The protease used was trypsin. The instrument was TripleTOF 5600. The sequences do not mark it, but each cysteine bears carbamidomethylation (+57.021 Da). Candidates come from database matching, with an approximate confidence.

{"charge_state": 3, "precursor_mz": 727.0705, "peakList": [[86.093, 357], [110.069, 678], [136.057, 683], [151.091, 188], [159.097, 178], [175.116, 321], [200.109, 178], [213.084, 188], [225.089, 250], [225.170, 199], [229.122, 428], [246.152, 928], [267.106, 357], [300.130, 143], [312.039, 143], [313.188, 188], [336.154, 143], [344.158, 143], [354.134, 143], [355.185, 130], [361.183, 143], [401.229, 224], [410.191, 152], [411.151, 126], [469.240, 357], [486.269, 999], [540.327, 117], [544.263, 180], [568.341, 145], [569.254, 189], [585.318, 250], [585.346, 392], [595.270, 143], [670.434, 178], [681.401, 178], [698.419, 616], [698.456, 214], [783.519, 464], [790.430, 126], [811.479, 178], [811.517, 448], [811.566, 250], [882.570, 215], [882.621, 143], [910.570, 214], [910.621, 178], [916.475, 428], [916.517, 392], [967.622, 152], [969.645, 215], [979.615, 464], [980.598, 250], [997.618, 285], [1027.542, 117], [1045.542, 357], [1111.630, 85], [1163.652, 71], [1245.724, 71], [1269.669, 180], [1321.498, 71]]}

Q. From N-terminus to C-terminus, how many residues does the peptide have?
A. Residue count: 20.

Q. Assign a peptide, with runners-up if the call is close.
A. RLTDVLLVSHEGSAQIVDAR, probability 99%

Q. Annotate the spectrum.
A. b4 (486.27); y2 (246.15); Imm-H (110.07); b6 (698.42); b7 (811.52); y9 (916.48); b5 (585.35); HE internal (267.11); b4-NH3 (469.24); y10 (1045.54); y1 (175.12); b9 (997.62); b8 (910.57); AQI internal (313.19); b6-NH3 (681.40); y3-NH3 (344.16); y3 (361.18)

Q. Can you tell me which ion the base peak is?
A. Ion b4 is the peak at m/z 486.269: the first 4 residues (RLTD), charge 1+.

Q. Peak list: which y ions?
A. y1, y2, y3, y9 and y10.